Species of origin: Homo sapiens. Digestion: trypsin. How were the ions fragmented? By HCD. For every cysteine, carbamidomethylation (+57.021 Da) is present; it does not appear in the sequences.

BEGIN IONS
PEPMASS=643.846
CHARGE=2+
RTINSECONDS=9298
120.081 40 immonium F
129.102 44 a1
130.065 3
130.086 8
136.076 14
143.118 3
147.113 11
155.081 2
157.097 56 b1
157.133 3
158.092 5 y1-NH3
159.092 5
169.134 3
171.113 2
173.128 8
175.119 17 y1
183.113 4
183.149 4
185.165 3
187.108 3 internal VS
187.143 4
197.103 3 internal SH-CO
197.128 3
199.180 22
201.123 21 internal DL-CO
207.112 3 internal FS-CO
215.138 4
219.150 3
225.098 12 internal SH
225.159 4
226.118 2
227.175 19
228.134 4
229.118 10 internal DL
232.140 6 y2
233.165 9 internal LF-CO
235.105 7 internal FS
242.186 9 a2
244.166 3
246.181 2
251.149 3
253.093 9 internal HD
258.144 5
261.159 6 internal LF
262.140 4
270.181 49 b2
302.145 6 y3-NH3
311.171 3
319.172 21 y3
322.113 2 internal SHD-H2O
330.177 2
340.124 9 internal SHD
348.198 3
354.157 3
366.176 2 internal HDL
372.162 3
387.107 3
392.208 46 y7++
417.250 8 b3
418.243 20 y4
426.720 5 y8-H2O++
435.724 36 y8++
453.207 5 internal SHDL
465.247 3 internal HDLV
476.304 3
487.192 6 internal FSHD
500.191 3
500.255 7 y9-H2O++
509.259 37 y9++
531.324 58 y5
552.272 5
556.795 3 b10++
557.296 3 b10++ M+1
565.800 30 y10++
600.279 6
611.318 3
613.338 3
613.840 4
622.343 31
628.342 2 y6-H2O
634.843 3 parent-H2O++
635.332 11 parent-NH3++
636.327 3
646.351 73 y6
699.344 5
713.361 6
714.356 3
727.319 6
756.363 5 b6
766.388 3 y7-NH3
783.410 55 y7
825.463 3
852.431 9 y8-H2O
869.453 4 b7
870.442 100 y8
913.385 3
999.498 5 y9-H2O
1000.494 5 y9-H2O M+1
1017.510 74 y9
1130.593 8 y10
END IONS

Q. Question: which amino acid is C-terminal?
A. Arginine, symbol R.

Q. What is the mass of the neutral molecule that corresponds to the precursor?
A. 1285.677 Da, which is the difference m/z − 1.00728 multiplied by 2.

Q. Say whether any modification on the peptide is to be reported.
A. Yes, the peptide bears carbamylation on the N-terminus.

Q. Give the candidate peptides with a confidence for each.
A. [Carbamyl]-LLFSHDLVSGR
Certainty: near certain, 99%
Could also be: none close